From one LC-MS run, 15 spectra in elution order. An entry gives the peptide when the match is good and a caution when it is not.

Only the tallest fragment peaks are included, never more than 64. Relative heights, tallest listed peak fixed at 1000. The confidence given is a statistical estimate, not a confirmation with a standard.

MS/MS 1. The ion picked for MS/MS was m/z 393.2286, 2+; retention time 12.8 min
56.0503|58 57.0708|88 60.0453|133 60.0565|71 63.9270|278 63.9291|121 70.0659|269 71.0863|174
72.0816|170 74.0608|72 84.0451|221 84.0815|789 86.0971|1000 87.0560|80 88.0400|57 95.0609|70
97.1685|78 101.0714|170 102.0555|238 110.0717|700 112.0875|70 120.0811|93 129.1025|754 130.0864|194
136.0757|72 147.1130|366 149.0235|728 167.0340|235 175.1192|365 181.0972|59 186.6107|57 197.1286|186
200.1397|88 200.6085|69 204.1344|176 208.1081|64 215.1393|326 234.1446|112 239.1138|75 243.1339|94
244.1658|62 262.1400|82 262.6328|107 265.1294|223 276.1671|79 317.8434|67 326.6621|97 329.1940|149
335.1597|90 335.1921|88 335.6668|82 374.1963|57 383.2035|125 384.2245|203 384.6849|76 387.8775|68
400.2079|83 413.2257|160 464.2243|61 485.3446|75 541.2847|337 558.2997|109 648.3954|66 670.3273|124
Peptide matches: no peptide assigned

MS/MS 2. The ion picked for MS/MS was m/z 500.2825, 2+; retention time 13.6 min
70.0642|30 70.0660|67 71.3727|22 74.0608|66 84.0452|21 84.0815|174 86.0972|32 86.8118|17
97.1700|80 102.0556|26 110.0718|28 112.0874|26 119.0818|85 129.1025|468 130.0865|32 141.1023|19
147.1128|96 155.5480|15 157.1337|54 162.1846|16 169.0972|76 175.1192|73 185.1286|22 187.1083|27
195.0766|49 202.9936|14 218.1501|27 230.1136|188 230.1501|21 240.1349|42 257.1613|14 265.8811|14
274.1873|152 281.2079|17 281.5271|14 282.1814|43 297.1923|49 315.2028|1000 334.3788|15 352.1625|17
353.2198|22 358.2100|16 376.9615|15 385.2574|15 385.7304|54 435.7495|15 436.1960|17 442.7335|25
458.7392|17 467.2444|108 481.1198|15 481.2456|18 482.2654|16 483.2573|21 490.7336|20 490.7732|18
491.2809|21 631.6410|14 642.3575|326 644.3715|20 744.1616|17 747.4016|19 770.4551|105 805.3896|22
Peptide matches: no reliable match

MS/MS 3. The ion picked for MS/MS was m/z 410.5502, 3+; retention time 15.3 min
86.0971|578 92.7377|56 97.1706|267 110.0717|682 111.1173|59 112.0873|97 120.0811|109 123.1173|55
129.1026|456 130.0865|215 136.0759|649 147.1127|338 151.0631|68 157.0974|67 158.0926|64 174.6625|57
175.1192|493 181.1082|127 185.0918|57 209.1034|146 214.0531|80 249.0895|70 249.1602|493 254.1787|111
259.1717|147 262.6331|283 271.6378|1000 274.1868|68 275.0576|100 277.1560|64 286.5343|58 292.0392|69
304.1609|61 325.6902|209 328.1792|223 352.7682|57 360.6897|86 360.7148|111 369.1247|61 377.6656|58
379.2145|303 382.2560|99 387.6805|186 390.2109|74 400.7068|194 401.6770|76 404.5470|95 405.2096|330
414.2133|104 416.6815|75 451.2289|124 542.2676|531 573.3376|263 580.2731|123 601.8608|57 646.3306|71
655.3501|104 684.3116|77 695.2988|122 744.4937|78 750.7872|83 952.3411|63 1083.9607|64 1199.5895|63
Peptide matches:
1. IRKHDEFER 95%
Molecular formula: C53H84N18O16 | Explained intensity: 27% | Taxon: Drosophila melanogaster
Matched peaks:
175.12 → y1
304.16 → y2
451.23 → y3
580.27 → y4
695.30 → y5
416.68 → y6++
325.69 → b5++
390.21 → b6++
158.09 → y1-NH3
259.17 → b4-H2O++
404.55 → prec-H2O+++
86.10 → Imm-L/I
110.07 → Imm-H
112.09 → Imm-R-NH3
120.08 → Imm-F

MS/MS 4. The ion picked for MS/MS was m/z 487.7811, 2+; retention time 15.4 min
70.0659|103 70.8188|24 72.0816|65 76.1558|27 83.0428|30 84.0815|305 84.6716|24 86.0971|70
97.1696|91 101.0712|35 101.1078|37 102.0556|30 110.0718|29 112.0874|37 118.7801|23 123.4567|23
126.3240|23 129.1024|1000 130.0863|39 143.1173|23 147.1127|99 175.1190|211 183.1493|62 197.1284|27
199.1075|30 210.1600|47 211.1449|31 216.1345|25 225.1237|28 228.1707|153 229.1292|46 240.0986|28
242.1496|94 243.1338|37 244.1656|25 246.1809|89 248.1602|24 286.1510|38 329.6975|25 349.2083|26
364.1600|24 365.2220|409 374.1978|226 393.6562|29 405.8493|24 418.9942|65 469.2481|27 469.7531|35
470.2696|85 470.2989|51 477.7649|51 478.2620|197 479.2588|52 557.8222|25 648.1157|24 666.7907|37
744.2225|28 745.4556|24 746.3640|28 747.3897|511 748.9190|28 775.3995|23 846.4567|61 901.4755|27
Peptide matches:
1. KVPTAETTK 70%
Matched peaks:
147.11 → y1
248.16 → y2
349.21 → y3
747.39 → y7
374.20 → y7++
846.46 → y8
228.17 → b2
129.10 → y1-H2O
130.09 → y1-NH3
210.16 → b2-H2O
211.14 → b2-NH3
101.11 → a1
70.07 → Imm-P
72.08 → Imm-V
84.08 → Imm-K-NH3
102.06 → Imm-E

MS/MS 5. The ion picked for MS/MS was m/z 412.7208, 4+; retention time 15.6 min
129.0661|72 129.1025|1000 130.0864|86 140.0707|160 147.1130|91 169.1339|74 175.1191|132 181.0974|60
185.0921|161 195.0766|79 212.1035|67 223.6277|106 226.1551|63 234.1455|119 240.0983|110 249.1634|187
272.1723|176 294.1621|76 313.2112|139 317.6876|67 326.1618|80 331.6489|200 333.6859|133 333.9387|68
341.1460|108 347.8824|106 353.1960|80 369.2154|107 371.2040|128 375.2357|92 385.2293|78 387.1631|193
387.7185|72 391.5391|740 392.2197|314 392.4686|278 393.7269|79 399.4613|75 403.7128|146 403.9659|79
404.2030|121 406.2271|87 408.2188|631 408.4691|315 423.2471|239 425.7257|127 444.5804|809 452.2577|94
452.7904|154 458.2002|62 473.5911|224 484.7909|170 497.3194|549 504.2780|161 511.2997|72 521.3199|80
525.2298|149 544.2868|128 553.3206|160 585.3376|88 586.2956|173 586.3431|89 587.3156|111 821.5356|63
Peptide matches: unidentified

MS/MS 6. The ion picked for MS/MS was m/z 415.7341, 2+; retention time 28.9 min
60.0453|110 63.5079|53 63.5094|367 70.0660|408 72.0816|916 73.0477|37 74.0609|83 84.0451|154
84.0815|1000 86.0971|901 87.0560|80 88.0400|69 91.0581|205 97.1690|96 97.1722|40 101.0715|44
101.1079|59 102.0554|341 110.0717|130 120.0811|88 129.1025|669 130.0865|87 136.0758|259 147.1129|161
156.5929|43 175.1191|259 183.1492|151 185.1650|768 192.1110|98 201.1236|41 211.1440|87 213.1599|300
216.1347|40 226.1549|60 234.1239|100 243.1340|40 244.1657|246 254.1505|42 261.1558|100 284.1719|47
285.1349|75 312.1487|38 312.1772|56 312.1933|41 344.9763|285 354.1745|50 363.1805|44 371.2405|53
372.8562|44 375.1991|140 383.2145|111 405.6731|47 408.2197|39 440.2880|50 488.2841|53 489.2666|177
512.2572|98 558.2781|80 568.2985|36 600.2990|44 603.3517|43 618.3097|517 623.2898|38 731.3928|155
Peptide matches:
1. VLEGSTPK 90%
Molecular formula: C36H63N9O13 | Explained intensity: 64% | Taxon: Drosophila melanogaster
Matched peaks:
147.11 → y1
244.17 → y2
489.27 → y5
618.31 → y6
731.39 → y7
213.16 → b2
129.10 → y1-H2O
130.09 → y1-NH3
600.30 → y6-H2O
185.17 → a2
243.13 → int(LE)
60.05 → Imm-S
70.07 → Imm-P
72.08 → Imm-V
74.06 → Imm-T
84.05 → Imm-E-H2O
84.08 → Imm-K-NH3
86.10 → Imm-L/I
101.11 → Imm-K
102.06 → Imm-E
Probable co-eluting peptide: KPLTYEEAHR [z=3] - y1 175.12, b2 226.15, y2 312.18, y3 383.21, b4 440.29, y4 512.26, b5 603.35

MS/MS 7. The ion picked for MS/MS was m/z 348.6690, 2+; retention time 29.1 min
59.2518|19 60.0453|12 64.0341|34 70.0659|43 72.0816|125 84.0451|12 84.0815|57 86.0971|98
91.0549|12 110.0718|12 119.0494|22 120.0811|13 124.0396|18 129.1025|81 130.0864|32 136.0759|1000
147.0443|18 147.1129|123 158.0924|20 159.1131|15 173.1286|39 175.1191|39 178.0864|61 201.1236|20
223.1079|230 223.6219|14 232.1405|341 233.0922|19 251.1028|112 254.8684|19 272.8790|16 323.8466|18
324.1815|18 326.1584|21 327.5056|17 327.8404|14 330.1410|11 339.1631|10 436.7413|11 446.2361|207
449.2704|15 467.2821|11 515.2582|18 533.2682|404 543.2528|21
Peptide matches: unknown

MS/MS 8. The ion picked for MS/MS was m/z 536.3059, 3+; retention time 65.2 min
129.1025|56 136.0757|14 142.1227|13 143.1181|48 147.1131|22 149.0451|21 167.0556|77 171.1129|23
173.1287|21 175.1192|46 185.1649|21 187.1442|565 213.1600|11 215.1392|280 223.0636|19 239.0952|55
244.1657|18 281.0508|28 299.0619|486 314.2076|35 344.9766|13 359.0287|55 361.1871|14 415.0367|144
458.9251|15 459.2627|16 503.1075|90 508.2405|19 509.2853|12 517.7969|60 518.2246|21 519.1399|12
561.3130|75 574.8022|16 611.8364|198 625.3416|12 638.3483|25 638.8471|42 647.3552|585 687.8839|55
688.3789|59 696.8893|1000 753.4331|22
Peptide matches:
1. TLVATSPHQEIVRR 99%
Molecular formula: C69H119N23O21 | Explained intensity: 72% | Taxon: Drosophila melanogaster
Matched peaks:
175.12 → y1
517.80 → y8++
561.31 → y9++
611.84 → y10++
647.36 → y11++
696.89 → y12++
753.43 → y13++
215.14 → b2
314.21 → b3
638.85 → b12++
509.29 → y8-NH3++
638.35 → y11-H2O++
687.88 → y12-H2O++
688.38 → y12-NH3++
187.14 → a2
143.12 → int(VA-CO)
171.11 → int(VA)
185.16 → int(LV-CO)
213.16 → int(LV)

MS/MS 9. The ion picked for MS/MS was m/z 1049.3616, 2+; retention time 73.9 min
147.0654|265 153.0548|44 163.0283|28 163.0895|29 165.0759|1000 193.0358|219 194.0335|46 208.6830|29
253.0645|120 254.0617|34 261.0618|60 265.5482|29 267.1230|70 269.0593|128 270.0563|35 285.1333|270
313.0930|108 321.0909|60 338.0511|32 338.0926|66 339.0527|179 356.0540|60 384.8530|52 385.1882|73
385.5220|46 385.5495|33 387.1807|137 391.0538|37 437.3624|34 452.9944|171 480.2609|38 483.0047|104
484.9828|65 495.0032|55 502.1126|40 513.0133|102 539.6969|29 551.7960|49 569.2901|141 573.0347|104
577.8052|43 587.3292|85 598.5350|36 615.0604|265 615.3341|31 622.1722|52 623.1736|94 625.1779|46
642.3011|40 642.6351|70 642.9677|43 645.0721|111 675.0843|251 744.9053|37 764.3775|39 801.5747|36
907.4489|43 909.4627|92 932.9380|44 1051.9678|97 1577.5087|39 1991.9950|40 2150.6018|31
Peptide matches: none found

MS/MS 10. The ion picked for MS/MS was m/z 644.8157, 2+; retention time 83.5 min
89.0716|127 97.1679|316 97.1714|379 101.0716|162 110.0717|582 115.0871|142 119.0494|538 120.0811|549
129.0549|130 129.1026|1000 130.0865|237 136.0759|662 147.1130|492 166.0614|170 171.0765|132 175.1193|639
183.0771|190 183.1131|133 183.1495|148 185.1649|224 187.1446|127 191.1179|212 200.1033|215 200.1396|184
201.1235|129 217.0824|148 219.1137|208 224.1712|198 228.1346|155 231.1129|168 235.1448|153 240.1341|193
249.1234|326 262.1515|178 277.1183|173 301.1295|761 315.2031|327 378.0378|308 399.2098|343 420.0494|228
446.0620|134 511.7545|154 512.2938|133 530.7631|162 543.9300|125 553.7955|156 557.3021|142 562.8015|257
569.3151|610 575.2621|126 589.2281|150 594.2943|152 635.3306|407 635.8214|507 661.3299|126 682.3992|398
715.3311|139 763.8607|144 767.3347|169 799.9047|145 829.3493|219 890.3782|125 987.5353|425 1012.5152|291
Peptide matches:
1. EFSNELGISHR 85%
Molecular formula: C55H85N17O19 | Explained intensity: 25% | Taxon: Drosophila melanogaster
Matched peaks:
175.12 → y1
399.21 → y3
512.29 → y4
569.32 → y5
682.40 → y6
1012.52 → y9
277.12 → b2
589.23 → b5-H2O
249.12 → a2
110.07 → Imm-H
120.08 → Imm-F

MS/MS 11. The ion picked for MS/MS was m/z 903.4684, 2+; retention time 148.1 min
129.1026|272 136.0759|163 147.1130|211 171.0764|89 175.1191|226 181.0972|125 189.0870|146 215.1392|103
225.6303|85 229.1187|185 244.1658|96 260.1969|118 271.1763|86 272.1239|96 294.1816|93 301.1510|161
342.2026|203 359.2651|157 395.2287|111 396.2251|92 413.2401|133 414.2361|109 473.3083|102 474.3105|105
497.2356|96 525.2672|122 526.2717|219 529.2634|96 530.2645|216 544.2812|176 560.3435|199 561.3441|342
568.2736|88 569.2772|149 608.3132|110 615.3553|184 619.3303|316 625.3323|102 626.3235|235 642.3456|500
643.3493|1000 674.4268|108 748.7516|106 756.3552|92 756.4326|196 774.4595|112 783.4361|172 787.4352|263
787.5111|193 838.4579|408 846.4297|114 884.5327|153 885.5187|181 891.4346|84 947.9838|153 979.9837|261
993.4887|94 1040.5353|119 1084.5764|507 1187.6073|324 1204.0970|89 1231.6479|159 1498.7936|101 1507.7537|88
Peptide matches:
1. LKENNAIGEAFPTITST 85%
Molecular formula: C79H128N20O28 | Explained intensity: 10%
Matched peaks:
619.33 → y6
783.44 → b7
1040.54 → b10
1187.61 → b11
1498.79 → b14
189.09 → y2-H2O

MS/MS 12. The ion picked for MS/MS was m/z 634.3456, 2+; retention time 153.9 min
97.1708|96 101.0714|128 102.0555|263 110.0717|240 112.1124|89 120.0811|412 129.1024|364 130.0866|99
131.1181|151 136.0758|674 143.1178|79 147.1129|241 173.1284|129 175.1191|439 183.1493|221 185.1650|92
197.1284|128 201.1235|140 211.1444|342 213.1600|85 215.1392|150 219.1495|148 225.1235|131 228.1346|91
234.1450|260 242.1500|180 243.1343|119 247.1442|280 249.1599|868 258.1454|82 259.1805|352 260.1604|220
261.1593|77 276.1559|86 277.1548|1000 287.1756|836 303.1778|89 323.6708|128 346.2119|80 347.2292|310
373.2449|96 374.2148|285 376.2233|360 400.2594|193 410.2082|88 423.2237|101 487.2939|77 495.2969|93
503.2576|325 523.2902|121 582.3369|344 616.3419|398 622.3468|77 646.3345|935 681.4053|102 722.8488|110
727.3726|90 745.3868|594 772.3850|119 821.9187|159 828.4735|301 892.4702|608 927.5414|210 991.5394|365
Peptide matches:
1. YLVFVPM[Oxidation]VQR 75%
Matched peaks:
175.12 → y1
303.18 → y2
646.33 → y5
323.67 → y5++
892.47 → y7
991.54 → y8
277.15 → b2
376.22 → b3
523.29 → b4
582.34 → y5-CH4SO
681.41 → y6-CH4SO
828.47 → y7-CH4SO
927.54 → y8-CH4SO
249.16 → a2
495.30 → a4
346.21 → int(VFV)
101.07 → Imm-Q
120.08 → Imm-F
136.08 → Imm-Y

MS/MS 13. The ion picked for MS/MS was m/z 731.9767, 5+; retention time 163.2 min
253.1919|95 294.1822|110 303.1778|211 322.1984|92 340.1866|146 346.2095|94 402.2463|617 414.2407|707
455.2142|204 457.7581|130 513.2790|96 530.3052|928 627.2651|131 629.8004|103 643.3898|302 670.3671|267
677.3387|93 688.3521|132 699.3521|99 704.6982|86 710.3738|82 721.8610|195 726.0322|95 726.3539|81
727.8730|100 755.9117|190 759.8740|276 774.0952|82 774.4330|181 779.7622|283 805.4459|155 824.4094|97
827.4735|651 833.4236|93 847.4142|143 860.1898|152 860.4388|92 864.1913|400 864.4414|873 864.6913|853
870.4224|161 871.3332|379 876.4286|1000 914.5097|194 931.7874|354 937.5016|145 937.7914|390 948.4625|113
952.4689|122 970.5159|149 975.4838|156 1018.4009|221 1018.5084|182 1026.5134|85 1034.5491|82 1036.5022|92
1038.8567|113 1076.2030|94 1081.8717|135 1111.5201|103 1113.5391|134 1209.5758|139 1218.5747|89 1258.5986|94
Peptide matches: unassigned

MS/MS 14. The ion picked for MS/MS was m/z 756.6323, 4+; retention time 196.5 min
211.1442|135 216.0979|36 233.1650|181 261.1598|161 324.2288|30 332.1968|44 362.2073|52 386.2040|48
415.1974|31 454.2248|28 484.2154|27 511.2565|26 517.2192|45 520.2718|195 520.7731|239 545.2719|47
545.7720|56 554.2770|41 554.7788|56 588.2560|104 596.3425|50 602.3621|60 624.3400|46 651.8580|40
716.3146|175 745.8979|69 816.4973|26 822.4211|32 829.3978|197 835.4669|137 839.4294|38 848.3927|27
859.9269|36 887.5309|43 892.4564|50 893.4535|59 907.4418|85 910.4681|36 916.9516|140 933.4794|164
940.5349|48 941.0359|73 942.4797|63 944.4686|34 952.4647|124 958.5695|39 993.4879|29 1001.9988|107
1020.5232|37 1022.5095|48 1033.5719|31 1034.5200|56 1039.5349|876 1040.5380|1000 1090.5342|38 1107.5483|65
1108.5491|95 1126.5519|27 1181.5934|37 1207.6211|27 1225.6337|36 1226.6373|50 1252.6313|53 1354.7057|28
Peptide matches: not identified

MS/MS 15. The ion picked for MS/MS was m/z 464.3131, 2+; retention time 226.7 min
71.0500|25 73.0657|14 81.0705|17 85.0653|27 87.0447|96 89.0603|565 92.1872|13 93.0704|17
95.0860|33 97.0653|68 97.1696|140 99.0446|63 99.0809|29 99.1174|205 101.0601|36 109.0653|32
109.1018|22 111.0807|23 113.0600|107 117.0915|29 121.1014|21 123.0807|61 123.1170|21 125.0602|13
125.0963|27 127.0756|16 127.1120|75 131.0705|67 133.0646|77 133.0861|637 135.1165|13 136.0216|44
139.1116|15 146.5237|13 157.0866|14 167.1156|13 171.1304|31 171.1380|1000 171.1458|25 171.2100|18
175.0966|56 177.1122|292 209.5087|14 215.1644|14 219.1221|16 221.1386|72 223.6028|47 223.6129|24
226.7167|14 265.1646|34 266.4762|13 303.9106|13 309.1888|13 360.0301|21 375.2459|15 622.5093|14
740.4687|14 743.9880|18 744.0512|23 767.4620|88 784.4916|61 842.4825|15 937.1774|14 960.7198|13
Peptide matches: not identified

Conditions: Sample from Drosophila melanogaster. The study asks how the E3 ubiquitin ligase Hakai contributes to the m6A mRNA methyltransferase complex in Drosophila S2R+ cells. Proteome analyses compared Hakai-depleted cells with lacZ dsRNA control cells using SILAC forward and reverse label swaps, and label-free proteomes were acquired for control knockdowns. Sample conditions: strain: S2R+; material: cells; genotype: control knockdown (lacZ dsRNA). Proteolysis: trypsin. How were the spectra acquired? On Q Exactive Plus, using HCD.